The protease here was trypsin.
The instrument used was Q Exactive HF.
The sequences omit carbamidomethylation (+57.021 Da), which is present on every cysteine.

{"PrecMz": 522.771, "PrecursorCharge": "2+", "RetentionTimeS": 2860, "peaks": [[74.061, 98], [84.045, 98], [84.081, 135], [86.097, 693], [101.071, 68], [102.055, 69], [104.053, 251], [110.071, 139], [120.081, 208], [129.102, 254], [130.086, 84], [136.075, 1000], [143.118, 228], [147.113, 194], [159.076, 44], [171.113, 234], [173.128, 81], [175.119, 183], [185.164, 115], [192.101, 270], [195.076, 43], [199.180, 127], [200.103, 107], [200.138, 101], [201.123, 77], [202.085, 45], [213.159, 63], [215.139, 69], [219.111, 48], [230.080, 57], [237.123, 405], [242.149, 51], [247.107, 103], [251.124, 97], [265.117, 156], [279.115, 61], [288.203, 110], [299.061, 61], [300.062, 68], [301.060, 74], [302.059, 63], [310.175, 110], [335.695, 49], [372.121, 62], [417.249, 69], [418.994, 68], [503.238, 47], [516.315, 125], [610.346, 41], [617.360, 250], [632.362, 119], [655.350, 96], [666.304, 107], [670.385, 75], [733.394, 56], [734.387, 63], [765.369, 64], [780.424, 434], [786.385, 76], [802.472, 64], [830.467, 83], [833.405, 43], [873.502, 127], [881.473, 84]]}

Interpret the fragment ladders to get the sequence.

The precursor has m/z 522.771 and charge 2+, which gives a neutral mass of 1043.527 Da.

The y series is read from the C-terminus and starts from water plus a proton (19.018):
y1 175.119: +156.101 = R
y2 288.203: +113.084 = L/I
y3 417.249: +129.046 = E
y4 516.315: +99.066 = V
y5 617.360: +101.045 = T
y6 780.424: +163.064 = Y
y7 881.473: +101.049 = T
Remaining mass between the last y ion and MH+: 163.06 = Y

Peptide matched to the spectrum: YTYTVELR, computed mass 1043.529 Da. The mass differences alone cannot distinguish L from I.

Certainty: very strong, 99%
Labelled peaks:
- y1, 175.12
- y2, 288.20
- y3, 417.25
- y4, 516.32
- y5, 617.36
- y6, 780.42
- y7, 881.47
- b2, 265.12
- b2-18, 247.11
- a2, 237.12
- internal TV-28, 173.13
- internal TV, 201.12
- imm(T), 74.06
- imm(E-18), 84.05
- imm(L/I), 86.10
- imm(E), 102.06
- imm(Y), 136.08
Apparently also in the isolation window: VAAGLAELATK [z=2] - y1 147.11, b2 171.11, b3 242.15, y6 632.36, y8 802.47, y9 873.50